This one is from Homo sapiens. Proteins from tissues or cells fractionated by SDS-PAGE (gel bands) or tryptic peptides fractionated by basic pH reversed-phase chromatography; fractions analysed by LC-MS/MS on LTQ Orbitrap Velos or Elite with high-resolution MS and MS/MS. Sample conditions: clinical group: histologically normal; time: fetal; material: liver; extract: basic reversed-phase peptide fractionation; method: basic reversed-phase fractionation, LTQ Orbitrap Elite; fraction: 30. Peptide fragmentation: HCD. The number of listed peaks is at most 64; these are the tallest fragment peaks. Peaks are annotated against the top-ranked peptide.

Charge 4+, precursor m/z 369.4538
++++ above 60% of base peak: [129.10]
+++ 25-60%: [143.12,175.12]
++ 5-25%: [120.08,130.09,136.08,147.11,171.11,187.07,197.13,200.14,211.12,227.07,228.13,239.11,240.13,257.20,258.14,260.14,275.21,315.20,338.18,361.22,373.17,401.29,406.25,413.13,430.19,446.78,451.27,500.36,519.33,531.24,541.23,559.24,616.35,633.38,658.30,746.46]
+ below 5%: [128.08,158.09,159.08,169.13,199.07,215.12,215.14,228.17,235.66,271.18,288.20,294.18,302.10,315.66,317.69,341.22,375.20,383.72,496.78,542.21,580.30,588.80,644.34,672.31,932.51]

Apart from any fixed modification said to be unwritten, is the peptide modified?
No reportable modification.

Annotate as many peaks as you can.
- 147.11: y1
- 275.21: y2
- 406.25: y3
- 519.33: y4
- 633.38: y5
- 746.46: y6
- 588.80: y10^2
- 171.11: b2
- 129.10: y1-H2O
- 130.09: y1-NH3
- 257.20: y2-H2O
- 616.35: y5-NH3
- 644.34: y11-NH3^2
- 143.12: a2
- 302.10: internal EDG
- 341.22: internal LNL
- 373.17: internal KED
- 430.19: internal KEDG

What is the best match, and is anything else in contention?
AVKEDGELNLMKK (99%)

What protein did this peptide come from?
FACT complex subunit SPT16 (SUPT16H, Q9Y5B9), residues 173 to 185.

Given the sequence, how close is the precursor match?
The computed m/z is 369.4538; the error is therefore 0.0 ppm.

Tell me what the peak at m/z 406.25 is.
m/z 406.25 represents y3, namely the last 3 residues (MKK), charge 1+.

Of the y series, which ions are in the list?
y1, y2, y3, y4, y5, y6 and y10.